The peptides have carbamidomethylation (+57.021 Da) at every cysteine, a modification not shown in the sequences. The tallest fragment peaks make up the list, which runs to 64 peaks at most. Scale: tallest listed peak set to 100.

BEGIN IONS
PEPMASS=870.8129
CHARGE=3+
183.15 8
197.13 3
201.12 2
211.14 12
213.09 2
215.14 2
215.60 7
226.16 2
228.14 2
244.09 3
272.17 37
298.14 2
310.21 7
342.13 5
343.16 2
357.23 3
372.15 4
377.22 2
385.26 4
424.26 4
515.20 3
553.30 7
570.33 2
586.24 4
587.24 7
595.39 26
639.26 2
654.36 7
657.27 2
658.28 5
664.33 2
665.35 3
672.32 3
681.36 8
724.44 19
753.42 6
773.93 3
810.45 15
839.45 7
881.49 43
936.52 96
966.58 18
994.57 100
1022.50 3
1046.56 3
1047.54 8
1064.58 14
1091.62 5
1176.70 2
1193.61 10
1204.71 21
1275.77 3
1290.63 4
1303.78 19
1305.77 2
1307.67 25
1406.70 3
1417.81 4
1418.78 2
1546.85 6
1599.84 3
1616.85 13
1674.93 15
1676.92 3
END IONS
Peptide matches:
#1 RTVPAEVGALPLVNEQPDEPIIPR (near certain)
Modified residues: none
Elemental formula: C116H192N32O36
Share of listed intensity explained: 91%
Backbone bonds with an ion: 17 of 23
Protein: protein-tyrosine-phosphatase (ptpn1, Q7ZWI6)
Residues: 386-409
Residues the ladder does not order: R1-V3, P4-E6, P20-I21, P23-R24
Matched peaks: 272.17: y2, 385.26: y3, 595.39: y5, 724.44: y6, 839.45: y7, 936.52: y8, 1064.58: y9, 1193.61: y10, 1307.67: y11, 1616.85: y14, 357.23: b3, 654.36: b6, 753.42: b7, 377.22: b7²⁺, 810.45: b8, 881.49: b9, 994.57: b10, 1091.62: b11, 1204.71: b12, 1303.78: b13, 1417.81: b14, 1546.85: b15, 773.93: b15²⁺, 1674.93: b16, 1046.56: y9-H2O, 1047.54: y9-NH3, 1290.63: y11-NH3, 1599.84: y14-NH3, 966.58: a10, 183.15: internal LP-CO, 197.13: internal VP, 201.12: internal TV, 211.14: internal LP, 213.09: internal PD, 228.14: internal VGA, 244.09: internal NE, 298.14: internal PAE, 310.21: internal PLV, 342.13: internal PDE, 343.16: internal VNE, 372.15: internal NEQ, 424.26: internal PLVN, 553.30: internal PLVNE, 665.35: internal PDEPII, 681.36: internal PLVNEQ

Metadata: Sampled organism(s): Danio rerio. Recorded for this sample: material: regenerating mandible tissue. Cleaved with trypsin. The instrument used was Q Exactive HF. Fragments with a clear isotope pattern were recalculated as singly charged ions.